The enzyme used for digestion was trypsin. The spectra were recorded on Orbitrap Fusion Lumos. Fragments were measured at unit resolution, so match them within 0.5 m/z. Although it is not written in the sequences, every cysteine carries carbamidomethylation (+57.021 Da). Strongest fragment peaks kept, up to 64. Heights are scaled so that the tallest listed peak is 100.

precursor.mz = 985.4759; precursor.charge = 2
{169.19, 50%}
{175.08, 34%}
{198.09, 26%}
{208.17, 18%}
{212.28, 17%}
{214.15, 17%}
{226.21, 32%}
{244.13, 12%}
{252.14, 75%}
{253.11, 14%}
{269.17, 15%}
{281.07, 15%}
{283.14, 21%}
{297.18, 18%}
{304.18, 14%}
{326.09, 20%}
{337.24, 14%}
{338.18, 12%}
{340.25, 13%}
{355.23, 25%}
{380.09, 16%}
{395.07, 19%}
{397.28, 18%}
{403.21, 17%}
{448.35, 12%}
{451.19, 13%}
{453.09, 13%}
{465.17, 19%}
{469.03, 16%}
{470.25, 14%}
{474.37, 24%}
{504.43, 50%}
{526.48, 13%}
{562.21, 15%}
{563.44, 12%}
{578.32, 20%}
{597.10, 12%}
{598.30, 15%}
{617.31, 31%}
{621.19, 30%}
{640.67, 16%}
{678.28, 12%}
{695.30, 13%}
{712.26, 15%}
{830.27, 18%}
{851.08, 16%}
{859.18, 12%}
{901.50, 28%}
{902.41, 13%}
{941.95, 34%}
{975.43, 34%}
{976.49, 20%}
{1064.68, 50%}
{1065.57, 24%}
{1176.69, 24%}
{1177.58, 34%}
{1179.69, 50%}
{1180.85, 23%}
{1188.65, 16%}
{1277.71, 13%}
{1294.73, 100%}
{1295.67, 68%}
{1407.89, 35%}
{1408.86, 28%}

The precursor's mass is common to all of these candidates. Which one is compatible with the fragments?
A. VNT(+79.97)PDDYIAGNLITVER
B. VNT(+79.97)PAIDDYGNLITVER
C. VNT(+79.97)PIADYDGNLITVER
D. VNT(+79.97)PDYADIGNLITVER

Choice B (VNT(+79.97)PAIDDYGNLITVER).

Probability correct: 99%
Peaks accounted for:
y1: 175.08
y2: 304.18
y3: 403.21
y4: 504.43
y5: 617.31
y8: 901.50
y9: 1064.68
y10: 1179.69
y11: 1294.73
y12: 1407.89
b2: 214.15
b3: 395.07
y11-NH3: 1277.71
b3-H3PO4: 297.18
b4-H2O: 474.37
b5-H3PO4: 465.17
b6-H3PO4: 578.32
y8 M+1: 902.41
y9 M+1: 1065.57
y10 M+1: 1180.85
y11 M+1: 1295.67
y12 M+1: 1408.86